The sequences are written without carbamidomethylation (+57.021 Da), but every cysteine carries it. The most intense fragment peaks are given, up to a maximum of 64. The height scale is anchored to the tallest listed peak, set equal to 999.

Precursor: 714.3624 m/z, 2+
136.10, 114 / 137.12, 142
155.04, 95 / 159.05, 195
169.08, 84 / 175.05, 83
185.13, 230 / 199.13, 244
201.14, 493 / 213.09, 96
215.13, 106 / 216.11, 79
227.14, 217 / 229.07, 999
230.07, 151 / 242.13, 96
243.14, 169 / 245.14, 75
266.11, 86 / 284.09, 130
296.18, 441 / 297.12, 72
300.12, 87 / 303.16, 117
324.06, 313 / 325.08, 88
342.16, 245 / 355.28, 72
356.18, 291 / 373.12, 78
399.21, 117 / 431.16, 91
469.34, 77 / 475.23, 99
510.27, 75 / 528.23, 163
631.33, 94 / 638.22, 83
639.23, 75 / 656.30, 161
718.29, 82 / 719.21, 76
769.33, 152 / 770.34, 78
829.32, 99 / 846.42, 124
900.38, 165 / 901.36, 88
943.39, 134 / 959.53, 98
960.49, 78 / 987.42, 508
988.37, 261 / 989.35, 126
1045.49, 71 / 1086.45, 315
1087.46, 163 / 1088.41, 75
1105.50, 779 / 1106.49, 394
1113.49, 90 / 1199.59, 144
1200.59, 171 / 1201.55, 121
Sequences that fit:
#1 VEIVSMLQEDEK[Label:13C(6)15N(2)] - 99%
Molecular formula: C54[13C]6H102N12[15N]2O23S; Monoisotopic mass: 1426.7105 Da; Precursor error: -0.2 ppm; Backbone bonds with an ion: 9 of 11; Source protein: Serine/threonine-protein phosphatase 4 regulatory subunit 3B (PPP4R3B, Q5MIZ7); Location: 300-311; Observed mass: 1426.710 Da
Peak annotations:
229.07: b2+
987.42: y8+
201.14: a2+
1086.45: y9+
324.06: b3-H2O+
988.37: y8+ 13C
342.16: b3+
900.38: y7+
1087.46: y9+ 13C
528.23: y4+ or b5+
656.30: y5+
769.33: y6+
1199.59: y10+
137.12: y1-H2O+
284.09: y2+
399.21: y3+
155.04: y1+
631.33: a6+
901.36: y7+ 13C
266.11: y2-H2O+
638.22: y5-H2O+
770.34: y6+ 13C

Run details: The sample analysed here came from Homo sapiens. Source instrument: Orbitrap Fusion. Fragment tolerance: 0.5 m/z.